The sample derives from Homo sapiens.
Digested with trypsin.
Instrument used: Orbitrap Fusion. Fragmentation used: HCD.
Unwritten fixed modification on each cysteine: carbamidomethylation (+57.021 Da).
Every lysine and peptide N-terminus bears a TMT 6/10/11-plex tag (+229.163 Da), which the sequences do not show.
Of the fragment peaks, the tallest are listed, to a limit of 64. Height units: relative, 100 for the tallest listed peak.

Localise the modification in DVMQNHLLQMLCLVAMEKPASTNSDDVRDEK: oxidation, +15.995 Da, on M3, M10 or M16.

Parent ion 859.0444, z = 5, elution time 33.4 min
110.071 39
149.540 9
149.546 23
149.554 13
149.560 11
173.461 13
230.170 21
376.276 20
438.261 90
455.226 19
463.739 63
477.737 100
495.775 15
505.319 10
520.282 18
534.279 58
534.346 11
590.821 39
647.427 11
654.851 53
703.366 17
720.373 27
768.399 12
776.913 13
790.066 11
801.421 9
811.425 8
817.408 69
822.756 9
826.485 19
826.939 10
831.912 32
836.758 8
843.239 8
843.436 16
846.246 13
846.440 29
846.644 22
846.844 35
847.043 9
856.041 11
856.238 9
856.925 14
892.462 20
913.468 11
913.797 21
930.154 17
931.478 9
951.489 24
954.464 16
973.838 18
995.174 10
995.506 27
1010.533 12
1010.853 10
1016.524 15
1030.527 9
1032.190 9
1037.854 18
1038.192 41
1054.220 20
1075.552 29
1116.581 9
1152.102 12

The ion evidence from b10(2+) at 720.373, y20(3+) at 913.797 and y21(3+) at 951.489 matches a modified M16 and not a modification on M10. The modification must be on M16, not on M3, to fit b6(2+) at 477.737, b7(2+) at 534.279 and b5 at 817.408. The location is M16: DVMQNHLLQMLCLVAM(+15.99)EKPASTNSDDVRDEK.

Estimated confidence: 99%
Peaks accounted for: H immonium at 110.071, cleaved tag at 230.170, y1 at 376.276, y5(2+) at 438.261, b6(2+) at 477.737, y6(2+) at 495.775, y2 at 505.319, b7(2+) at 534.279, b8(2+) at 590.821, b9(2+) at 654.851, b4 at 703.366, b10(2+) at 720.373, b11-17(2+) at 768.399, b11(2+) at 776.913, b5 at 817.408, y18(3+) at 822.756, y13(2+) at 831.912, parent-64(5+) at 846.246, parent-64(5+) 13C at 846.440, parent-64(5+) 13C2 at 846.644, parent-64(5+) 13C3 at 846.844, b12(2+) at 856.925, b13(2+) at 913.468, y20(3+) at 913.797, y21(3+) at 951.489, b6 at 954.464, y22(3+) at 995.174, y22(3+) 13C at 995.506, y14(2+) at 1010.533, y23(3+) at 1037.854, y23(3+) 13C at 1038.192, y24(3+) at 1075.552